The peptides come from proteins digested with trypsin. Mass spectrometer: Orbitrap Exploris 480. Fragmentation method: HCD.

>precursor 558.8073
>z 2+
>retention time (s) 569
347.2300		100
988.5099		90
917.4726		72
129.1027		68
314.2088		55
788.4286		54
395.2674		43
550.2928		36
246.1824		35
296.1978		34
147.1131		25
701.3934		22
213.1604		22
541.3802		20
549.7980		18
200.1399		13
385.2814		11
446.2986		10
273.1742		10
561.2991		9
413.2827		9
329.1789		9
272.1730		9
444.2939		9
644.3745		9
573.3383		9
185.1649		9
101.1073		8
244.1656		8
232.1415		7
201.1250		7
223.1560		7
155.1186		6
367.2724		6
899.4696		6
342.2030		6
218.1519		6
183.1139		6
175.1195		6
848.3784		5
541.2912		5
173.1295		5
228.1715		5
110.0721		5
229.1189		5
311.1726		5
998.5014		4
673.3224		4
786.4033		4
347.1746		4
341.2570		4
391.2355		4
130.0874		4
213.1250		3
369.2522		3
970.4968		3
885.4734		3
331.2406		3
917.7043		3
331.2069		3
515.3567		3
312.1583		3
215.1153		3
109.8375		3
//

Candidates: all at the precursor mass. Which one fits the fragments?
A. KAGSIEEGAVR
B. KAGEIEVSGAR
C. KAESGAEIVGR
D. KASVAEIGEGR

Choice C, KAESGAEIVGR. Matched fragment ions of the b and y series: 4 for A, 4 for B, 15 for C and 6 for D.

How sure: very strong
What each peak is: 101.1073: a1 | 175.1195: y1 | 183.1139: b2-NH3 | 185.1649: internal IV-CO | 200.1399: b2 | 213.1604: internal IV | 215.1153: y2-NH3 | 232.1415: y2 | 311.1726: b3-H2O | 312.1583: b3-NH3 | 329.1789: b3 | 331.2069: y3 | 342.2030: internal EIV | 444.2939: y4 | 549.7980: p-H2O++ | 550.2928: p-NH3++ | 573.3383: y5 | 644.3745: y6 | 673.3224: b7 | 701.3934: y7 | 786.4033: b8 | 788.4286: y8 | 885.4734: b9 | 899.4696: y9-H2O | 917.4726: y9 | 970.4968: y10-H2O | 988.5099: y10